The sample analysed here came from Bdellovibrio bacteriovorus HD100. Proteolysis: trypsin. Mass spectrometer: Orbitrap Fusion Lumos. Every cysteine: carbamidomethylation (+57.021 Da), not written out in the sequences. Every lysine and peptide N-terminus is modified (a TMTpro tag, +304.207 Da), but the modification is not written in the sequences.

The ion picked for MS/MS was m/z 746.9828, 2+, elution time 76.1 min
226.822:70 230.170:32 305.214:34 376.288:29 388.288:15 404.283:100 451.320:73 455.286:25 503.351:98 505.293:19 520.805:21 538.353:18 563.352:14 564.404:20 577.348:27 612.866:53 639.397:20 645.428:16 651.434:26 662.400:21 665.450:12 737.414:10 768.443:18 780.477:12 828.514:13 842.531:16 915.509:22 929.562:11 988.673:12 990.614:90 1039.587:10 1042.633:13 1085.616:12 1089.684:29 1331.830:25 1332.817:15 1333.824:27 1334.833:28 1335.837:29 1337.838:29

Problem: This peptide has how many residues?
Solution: Length: 8 residues.

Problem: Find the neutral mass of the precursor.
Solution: Taking the proton mass 1.00728 off the m/z and then multiplying by 2 gives 1491.951 Da.

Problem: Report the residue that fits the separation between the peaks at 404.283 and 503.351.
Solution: With a residue mass of 99.068, valine (V) matches the gap of 99.068.

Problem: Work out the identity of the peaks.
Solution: [(451.320, "y1"), (564.404, "y2"), (651.434, "y3"), (780.477, "y4"), (990.614, "y6"), (1089.684, "y7"), (404.283, "b1"), (503.351, "b2"), (842.531, "b5"), (929.562, "b6"), (376.288, "a1"), (305.214, "whole tag")]

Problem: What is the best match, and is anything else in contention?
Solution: VVPLESLK
P(correct): 99%
Probably co-isolated: GKDMIAVFETSK (3+, m/z 746.77): y2 538.353, y3 639.397, y4 768.443, y5 915.509, y7 1085.616